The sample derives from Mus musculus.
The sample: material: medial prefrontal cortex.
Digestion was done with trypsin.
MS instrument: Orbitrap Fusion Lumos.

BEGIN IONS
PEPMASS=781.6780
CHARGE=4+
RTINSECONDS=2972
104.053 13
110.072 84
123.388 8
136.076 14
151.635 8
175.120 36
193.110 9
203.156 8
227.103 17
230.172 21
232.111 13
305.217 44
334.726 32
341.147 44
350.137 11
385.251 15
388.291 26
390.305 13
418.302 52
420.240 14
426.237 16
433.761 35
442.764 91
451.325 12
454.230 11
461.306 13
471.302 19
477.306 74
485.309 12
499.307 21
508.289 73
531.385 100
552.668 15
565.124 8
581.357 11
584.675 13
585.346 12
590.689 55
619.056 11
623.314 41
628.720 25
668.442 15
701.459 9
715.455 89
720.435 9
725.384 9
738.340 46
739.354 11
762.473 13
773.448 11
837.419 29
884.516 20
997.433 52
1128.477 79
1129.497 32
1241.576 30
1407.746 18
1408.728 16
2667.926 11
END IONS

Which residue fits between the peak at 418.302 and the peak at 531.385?
The peaks are 113.083 apart, matching leucine or isoleucine (L/I) with residue mass 113.084.

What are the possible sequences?
  [+304.2071]-IIHTDIK[+304.2071]PENILMC[+57.0215]VDDAYVR (99%)

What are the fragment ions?
104.053  imm M
110.072  imm H
136.076  imm Y
175.120  y1
227.103  int(PE)
305.217  intact tag
334.726  b3^2+
341.147  int(PEN)
350.137  int(DAY)
385.251  b4^2+
390.305  a1
418.302  b1
433.761  b5-18^2+
442.764  b5^2+
454.230  int(PENI)
477.306  b7^3+
499.307  b6^2+
508.289  y4
531.385  b2
552.668  b9^3+
590.689  b10^3+
623.314  y5
668.442  b3
715.455  b7^2+
738.340  y6
762.473  int(TDIK[+304.2071])
773.448  int(K[+304.2071]PEN)
837.419  y7
884.516  b5
997.433  y8
1128.477  y9
1241.576  y10

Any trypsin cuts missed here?
No site was missed.